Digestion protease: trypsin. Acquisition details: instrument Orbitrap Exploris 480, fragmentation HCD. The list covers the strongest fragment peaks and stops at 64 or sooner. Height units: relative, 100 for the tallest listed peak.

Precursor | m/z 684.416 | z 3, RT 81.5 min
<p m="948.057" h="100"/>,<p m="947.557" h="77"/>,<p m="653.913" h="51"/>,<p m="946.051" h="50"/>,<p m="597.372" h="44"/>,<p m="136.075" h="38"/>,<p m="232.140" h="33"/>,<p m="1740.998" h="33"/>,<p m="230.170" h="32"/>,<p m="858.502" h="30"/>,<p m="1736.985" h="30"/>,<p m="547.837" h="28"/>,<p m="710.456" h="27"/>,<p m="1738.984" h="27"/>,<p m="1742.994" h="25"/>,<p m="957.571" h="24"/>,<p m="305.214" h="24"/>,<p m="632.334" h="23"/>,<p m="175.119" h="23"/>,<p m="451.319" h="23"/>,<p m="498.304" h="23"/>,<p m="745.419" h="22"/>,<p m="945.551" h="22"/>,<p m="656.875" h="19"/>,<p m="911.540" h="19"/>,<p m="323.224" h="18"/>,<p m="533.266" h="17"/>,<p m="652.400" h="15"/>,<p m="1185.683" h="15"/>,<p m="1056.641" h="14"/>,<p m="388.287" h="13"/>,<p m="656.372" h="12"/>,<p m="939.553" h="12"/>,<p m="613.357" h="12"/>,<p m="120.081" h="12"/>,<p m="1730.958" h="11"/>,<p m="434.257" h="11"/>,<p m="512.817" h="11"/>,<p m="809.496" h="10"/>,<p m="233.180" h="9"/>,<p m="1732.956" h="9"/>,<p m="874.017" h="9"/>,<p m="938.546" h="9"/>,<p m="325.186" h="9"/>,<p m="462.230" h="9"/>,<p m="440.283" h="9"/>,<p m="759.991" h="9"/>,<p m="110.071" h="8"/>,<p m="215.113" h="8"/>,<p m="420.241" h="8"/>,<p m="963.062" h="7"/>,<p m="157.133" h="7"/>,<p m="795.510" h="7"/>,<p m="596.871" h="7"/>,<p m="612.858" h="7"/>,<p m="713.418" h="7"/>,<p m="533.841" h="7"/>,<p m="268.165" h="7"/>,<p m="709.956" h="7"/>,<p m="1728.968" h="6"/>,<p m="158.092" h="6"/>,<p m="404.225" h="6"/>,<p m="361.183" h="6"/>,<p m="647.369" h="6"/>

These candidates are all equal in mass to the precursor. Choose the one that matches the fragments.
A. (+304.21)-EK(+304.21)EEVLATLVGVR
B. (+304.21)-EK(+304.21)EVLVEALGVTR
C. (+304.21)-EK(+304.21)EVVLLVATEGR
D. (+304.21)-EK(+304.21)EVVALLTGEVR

Best fit: C

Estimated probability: 99%
Interpreted peaks:
y1-NH3: 158.092
y1: 175.119
y2-NH3: 215.113
y2: 232.140
intact tag: 305.214
y3: 361.183
b1: 434.257
y4: 462.230
b3++: 498.304
y5: 533.266
b4++: 547.837
b5++: 597.372
y6: 632.334
b6++: 653.913
b7++: 710.456
y7: 745.419
b8++: 759.991
b9++: 795.510
y12++: 809.496
y8: 858.502
y9-H2O: 939.553
y9: 957.571
y10: 1056.641
y11: 1185.683